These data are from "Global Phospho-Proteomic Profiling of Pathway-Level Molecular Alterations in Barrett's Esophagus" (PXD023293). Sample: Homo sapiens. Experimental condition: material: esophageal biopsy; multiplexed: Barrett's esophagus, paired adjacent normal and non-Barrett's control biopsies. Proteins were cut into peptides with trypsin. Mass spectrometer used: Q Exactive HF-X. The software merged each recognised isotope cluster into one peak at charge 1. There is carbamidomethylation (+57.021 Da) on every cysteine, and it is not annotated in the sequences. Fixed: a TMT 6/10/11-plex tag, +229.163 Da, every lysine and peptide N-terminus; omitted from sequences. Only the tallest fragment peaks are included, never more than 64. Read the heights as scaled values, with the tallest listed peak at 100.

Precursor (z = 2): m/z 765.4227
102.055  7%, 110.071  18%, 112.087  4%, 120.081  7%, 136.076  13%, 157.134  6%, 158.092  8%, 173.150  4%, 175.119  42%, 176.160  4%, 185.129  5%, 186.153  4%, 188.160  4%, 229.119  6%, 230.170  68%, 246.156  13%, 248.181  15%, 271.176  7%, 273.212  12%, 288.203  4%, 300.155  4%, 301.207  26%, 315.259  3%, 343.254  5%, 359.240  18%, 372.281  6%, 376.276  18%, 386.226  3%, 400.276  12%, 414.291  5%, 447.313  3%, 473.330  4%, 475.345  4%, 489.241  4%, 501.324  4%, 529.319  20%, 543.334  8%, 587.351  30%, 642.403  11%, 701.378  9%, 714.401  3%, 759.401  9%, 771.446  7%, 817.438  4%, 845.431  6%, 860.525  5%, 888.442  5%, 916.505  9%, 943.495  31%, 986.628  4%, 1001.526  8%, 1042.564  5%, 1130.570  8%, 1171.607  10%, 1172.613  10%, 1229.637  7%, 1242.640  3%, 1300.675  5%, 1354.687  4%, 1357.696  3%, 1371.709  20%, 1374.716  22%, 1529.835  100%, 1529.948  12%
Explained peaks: 175.119 is y1 +R, 288.203 is y2 +L, 359.240 is y3 +A, 587.351 is y5 +VE, 759.401 is y7 +GD, 888.442 is y8 +E, 1001.526 is y9 +L, 1130.570 is y10 +E, 1229.637 is y11 +V, 301.207 is b1 +A, 400.276 is b2 +V, 529.319 is b3 +E, 642.403 is b4 +L, 771.446 is b5 +E, 943.495 is b7 +GD, 1042.564 is b8 +V, 1171.607 is b9 +E, 1242.640 is b10 +A, 158.092 is y1-NH3, 271.176 is y2-NH3, 273.212 is a1, 372.281 is a2, 501.324 is a3, 1529.835 is prec, 300.155 is internal LEG, 102.055 is imm E, 112.087 is imm R-NH3, 230.170 is tag ion, 1172.613 is b9 iso1
Possible peptides:
1) AVELEGDVEALR: very strong
PTMs: only the fixed ones; Share of listed intensity explained: 65%; Bonds covered: 10 of 11; Protein's organism: Homo sapiens; Neutral mass: 1528.831 Da; Order not fixed by the main ion series: G6-D7